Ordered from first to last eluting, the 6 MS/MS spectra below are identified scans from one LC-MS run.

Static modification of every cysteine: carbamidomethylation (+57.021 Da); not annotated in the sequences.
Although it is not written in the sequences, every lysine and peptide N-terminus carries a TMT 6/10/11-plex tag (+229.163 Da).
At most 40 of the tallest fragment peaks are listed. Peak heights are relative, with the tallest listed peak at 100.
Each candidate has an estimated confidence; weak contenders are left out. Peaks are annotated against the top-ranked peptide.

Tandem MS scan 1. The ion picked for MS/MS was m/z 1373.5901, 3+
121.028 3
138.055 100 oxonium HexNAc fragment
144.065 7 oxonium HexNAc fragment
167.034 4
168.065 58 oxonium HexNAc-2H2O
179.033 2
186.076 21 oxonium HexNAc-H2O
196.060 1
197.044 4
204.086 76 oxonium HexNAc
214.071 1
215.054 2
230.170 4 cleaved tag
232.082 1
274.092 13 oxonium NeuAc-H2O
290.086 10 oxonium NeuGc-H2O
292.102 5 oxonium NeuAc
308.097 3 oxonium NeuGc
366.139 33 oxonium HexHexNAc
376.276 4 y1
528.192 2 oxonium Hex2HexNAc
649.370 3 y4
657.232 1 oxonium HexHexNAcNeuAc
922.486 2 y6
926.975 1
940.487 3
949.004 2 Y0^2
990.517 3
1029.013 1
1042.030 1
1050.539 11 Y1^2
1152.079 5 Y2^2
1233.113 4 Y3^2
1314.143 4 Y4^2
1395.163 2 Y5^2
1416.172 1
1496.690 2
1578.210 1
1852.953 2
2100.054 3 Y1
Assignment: N[+2220.7674]SSLCALCIGSEK isolated at M+1, high
PTMs: an N-glycan of composition HexNAc4Hex5NeuAc1NeuGc1 on N1 | Formula: C157[13C]8H275N25[15N]2O88S2 | Taxon: Bos taurus | Precursor neutral mass: 4117.748 Da (M+1 peak) | Order taken from the database: N1-L7, C8-I9, G10-E12

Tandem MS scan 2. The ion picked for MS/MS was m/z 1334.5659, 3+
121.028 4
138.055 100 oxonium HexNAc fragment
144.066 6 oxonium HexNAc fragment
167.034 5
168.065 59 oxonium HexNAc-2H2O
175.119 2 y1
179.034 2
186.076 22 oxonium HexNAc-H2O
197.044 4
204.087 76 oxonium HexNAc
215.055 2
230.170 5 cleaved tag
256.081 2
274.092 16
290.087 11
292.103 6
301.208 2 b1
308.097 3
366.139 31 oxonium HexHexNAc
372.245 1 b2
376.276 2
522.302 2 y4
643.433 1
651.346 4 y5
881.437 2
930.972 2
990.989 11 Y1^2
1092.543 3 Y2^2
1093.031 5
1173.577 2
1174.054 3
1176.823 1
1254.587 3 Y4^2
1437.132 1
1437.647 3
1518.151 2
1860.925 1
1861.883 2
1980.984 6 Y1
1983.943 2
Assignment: AAYYNLSDEISFR with an N-glycan of about 2223 Da, composition not settled, taking the precursor as the M+1 isotope peak, high
Precursor neutral mass: 4000.676 Da

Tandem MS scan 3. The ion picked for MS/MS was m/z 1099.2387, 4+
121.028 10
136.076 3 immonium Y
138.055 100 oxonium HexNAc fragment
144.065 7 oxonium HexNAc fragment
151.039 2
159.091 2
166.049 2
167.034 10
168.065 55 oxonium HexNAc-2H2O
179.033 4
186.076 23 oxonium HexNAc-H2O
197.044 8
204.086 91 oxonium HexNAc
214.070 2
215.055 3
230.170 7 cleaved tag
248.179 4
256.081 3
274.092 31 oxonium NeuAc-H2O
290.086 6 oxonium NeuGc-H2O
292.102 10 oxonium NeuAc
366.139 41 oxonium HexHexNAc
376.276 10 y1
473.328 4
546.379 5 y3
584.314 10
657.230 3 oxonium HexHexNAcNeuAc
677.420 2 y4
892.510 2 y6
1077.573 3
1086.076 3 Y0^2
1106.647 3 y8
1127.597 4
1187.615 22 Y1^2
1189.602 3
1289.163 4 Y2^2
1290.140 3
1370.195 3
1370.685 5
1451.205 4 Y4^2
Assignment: SNYELN[+2220.7674]DTLSQMGIK isolated at M+2, high
PTMs: an N-glycan of composition HexNAc4Hex5NeuAc1NeuGc1 on N6 | Formula: C172[13C]8H293N27[15N]2O93S | Precursor neutral mass: 4392.926 Da (M+2 peak) | Order taken from the database: S1-D7, T8-L9, S10-Q11, G13-I14

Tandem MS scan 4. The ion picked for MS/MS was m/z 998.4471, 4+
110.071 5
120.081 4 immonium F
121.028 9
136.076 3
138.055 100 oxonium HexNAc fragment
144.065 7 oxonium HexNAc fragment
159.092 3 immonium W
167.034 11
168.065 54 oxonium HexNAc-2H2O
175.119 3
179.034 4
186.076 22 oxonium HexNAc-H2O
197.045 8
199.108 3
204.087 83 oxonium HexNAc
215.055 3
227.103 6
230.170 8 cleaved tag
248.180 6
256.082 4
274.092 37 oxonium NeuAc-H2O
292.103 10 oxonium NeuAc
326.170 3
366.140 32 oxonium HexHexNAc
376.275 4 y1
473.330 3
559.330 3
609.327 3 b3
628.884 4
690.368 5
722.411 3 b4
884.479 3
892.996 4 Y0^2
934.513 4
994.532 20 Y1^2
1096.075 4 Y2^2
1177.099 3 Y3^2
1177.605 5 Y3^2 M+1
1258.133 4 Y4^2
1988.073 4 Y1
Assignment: TFMLAASWN[+2204.7724]GTK isolated at M+1, high
PTMs: an N-glycan of composition HexNAc4Hex5NeuAc2 on N9 | Formula: C160[13C]8H267N23[15N]2O82S | Precursor neutral mass: 3989.759 Da (M+1 peak) | Order taken from the database: T1-M3, A5-T11

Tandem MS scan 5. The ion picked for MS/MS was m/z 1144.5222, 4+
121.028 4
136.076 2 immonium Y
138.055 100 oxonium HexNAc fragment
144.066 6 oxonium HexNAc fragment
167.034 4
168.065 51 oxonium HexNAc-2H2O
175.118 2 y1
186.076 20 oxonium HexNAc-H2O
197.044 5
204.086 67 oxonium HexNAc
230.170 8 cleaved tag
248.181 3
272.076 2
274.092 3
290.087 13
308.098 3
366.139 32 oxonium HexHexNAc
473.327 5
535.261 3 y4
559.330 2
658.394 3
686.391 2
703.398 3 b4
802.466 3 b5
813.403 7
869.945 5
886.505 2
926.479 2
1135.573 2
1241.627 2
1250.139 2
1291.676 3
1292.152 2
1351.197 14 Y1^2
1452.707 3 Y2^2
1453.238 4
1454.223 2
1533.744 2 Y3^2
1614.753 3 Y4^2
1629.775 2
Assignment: LSCLVTNLASYDGLNISWSR, glycosylated (about 2077 Da of glycan, composition uncertain), high
Precursor neutral mass: 4574.060 Da

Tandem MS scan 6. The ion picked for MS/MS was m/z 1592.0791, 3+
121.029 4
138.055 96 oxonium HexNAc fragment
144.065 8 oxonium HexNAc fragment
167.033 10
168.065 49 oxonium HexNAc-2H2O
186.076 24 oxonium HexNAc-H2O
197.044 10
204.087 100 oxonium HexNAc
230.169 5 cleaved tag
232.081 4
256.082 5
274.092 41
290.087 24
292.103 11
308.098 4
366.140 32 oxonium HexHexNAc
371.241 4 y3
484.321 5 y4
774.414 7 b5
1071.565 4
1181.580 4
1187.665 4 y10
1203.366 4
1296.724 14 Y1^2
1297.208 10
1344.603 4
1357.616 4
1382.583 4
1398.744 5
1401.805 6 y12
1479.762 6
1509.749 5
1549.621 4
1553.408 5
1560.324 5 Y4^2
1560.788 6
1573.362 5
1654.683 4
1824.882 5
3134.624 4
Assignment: VTNETLTLTFTVLQDIPVR with an N-glycan of about 2385 Da, composition not settled, high
Precursor neutral mass: 4773.215 Da

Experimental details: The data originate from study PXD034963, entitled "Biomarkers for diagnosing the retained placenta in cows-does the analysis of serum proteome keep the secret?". organism=Bos taurus. The peptides come from proteins digested with trypsin. Instrument used: Q Exactive.